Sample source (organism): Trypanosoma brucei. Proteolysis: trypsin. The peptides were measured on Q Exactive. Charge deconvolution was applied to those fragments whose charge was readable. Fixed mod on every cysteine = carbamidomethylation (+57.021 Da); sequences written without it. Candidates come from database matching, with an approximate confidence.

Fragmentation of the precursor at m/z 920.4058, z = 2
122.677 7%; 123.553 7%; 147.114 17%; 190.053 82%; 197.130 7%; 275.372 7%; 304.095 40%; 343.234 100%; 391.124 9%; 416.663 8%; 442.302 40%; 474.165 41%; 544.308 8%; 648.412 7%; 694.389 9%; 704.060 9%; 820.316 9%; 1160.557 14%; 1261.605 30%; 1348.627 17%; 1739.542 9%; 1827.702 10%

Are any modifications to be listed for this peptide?
Yes. To report: acetylation on the N-terminus and oxidation on M1.

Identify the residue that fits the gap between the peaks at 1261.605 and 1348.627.
Delta = 87.022; match: serine (S) (residue mass 87.032).

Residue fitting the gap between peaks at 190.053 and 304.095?
The two peaks differ by 114.042; this matches asparagine (N), residue mass 114.043.

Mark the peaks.
147.11 is y1 +K; 343.23 is y3 +PV; 442.30 is y4 +V; 694.39 is y6 +HD; 1160.56 is y10; 1261.61 is y11 +T; 1348.63 is y12 +S; 190.05 is b1 +(+42.01)-M(+15.99); 304.10 is b2 +N; 391.12 is b3 +S; 474.17 is b4-H2O; 197.13 is internal VP

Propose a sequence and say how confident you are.
(+42.01)-M(+15.99)NSTSTSSYEHDVPVK (99%)